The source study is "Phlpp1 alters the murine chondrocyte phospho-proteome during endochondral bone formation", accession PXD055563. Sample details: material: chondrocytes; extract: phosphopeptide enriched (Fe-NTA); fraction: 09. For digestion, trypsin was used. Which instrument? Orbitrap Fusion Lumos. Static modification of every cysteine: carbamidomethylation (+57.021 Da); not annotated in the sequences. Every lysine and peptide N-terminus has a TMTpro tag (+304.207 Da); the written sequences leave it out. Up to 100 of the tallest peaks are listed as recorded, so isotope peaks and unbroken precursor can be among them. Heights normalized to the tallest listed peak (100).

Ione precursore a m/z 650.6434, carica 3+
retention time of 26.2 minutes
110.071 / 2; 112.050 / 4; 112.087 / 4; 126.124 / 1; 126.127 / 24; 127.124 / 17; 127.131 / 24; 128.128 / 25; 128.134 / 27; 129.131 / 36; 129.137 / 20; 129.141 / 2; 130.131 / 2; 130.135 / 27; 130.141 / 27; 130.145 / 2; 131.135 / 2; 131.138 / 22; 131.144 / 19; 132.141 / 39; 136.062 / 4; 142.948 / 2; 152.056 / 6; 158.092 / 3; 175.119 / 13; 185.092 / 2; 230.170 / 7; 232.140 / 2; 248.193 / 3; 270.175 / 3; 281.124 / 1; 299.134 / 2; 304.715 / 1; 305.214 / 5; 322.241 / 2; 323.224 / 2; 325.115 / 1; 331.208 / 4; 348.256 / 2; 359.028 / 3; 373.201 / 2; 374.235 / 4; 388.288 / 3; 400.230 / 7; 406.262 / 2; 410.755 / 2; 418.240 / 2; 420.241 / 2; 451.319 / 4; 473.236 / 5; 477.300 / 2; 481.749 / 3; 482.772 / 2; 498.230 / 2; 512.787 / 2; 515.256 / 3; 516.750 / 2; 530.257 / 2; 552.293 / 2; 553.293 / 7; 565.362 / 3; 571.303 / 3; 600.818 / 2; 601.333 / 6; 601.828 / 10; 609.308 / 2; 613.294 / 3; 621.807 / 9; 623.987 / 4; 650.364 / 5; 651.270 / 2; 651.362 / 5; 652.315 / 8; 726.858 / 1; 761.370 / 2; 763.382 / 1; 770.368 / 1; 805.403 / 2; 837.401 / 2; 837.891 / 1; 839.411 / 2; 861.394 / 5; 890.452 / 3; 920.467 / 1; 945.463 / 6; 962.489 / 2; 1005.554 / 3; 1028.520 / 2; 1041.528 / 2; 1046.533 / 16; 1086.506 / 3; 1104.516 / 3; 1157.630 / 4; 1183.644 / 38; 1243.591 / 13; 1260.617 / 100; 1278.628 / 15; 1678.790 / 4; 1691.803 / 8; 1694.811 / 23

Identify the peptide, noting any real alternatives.
* TADPSNPGRHDS(ph)VGR, 0.99

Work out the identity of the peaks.
175.119 -> y(1), 232.140 -> y(2), 331.208 -> y(3), 406.262 -> b(1), 477.300 -> b(2), 890.452 -> b(6), 600.818 -> b(9)^2, 726.858 -> b(11)^2, 158.092 -> y(1)-17, 400.230 -> y(4)-98, 515.256 -> y(5)-98, 652.315 -> y(6)-98, 962.489 -> y(9)-98, 481.749 -> y(9)-98^2, 1260.617 -> y(12)-98, 761.370 -> b(12)-98^2, 839.411 -> b(14)-98^2, 281.124 -> internal PSN-18, 299.134 -> internal PSN, 609.308 -> internal PSNPGR, 110.071 -> H immonium, 112.087 -> R-17 immonium, 305.214 -> tag ion, 126.124 -> reporter ion, 126.127 -> reporter ion, 127.124 -> reporter ion, 127.131 -> reporter ion, 128.128 -> reporter ion, 128.134 -> reporter ion, 129.131 -> reporter ion, 129.137 -> reporter ion, 129.141 -> reporter ion, 130.131 -> reporter ion, 130.135 -> reporter ion, 130.141 -> reporter ion, 130.145 -> reporter ion, 131.135 -> reporter ion, 131.138 -> reporter ion, 131.144 -> reporter ion, 132.141 -> reporter ion

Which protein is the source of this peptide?
Spermatogenesis-associated serine-rich protein 2 (Spats2, Q8K1N4), residues 461 to 475.

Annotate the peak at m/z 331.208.
The signal at m/z 331.208 is annotated y(3): the last 3 residues (VGR), charge 1+.